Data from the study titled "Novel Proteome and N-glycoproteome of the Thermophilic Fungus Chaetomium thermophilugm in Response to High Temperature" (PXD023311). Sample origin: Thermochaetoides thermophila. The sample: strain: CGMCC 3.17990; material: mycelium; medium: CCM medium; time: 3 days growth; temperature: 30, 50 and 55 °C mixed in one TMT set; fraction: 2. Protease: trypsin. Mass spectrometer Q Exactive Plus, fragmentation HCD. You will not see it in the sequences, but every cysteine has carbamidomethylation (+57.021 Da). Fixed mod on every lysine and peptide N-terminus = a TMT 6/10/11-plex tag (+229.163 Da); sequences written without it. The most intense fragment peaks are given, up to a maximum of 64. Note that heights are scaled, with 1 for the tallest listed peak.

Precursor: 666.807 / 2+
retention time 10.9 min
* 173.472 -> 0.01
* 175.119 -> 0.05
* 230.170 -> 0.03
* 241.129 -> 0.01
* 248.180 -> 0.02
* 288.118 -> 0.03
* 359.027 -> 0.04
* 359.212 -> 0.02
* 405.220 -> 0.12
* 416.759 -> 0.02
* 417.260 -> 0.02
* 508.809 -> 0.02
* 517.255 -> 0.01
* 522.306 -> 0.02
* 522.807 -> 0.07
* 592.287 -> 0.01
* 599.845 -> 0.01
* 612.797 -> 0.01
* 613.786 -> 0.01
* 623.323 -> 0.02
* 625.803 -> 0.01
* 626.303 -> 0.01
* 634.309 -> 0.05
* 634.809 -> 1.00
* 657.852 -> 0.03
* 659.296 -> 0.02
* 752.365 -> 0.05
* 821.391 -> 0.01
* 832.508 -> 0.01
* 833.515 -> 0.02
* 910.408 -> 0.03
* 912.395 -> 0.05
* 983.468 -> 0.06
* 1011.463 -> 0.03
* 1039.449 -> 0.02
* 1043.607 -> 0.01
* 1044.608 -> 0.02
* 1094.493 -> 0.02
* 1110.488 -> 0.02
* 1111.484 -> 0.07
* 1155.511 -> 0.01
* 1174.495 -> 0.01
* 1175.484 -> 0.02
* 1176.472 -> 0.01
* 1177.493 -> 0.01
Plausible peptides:
#1 ETYECVM(+15.99)R	high
Mods: oxidation on M7; Elemental formula: C52[13C]4H90N13[15N]O19S2; Calculated monoisotopic mass: 1331.6053 Da; Explained intensity: 63%; Bond coverage: 6 of 7; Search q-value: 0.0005; Source protein: Ribonucleoside-diphosphate reductase (CTHT_0007080, G0RYL1); Residues: 119-126; Organism: Chaetomium thermophilum; Neutral mass: 1331.599 Da; Stretches of unproven order: T2-Y3
Peak identities:
y1+	175.119
b1+	359.212
b3+	623.323
b4+	752.365
b5+	912.395
b6+	1011.463
y4-CH4SO+	517.255
y7-CH4SO+	910.408
b7-CH4SO+	1094.493
a6+	983.468
prec-CH4SO++	634.809
intact tag	230.170